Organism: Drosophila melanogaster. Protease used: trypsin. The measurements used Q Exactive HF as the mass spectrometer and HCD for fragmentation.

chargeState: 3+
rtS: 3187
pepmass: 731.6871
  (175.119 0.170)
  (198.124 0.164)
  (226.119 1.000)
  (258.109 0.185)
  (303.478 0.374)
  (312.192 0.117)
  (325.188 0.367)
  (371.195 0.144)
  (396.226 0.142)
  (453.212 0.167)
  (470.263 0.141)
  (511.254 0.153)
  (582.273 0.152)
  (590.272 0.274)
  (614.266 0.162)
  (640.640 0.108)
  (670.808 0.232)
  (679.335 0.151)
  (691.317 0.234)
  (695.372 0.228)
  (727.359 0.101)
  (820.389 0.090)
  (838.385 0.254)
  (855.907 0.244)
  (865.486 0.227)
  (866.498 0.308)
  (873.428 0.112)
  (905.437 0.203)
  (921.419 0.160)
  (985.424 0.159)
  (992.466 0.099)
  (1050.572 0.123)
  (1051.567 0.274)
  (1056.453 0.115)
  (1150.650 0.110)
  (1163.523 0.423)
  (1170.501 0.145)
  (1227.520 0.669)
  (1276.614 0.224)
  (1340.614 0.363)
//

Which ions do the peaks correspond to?
175.119 [y1 +R] | 453.212 [y3 +YD] | 590.272 [y4 +H] | 691.317 [y5 +T] | 838.385 [y6 +F] | 985.424 [y7 +M[+15.9949]] | 1056.453 [y8 +A] | 1170.501 [y9 +N] | 1227.520 [y10 +G] | 614.266 [y10++] | 1340.614 [y11 +L] | 670.808 [y11++] | 727.359 [y12++ +I] | 820.389 [y14++ +DA] | 855.907 [y15++ +A] | 905.437 [y16++ +V] | 921.419 [y7-CH4SO] | 992.466 [y8-CH4SO] | 1163.523 [y10-CH4SO] | 1276.614 [y11-CH4SO] | 258.109 [internal ADA] | 325.188 [internal PQV] | 371.195 [internal ADAI] | 396.226 [internal APQV] | 511.254 [internal PQVAD]

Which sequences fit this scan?
SAPQVADAILGNAM[+15.9949]FTHYDR, confident

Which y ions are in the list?
y1, y3, y4, y5, y6, y7, y8, y9, y10, y11, y12, y14, y15 and y16.

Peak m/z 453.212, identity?
m/z 453.212: y3, the last 3 residues (YDR), charge 1+.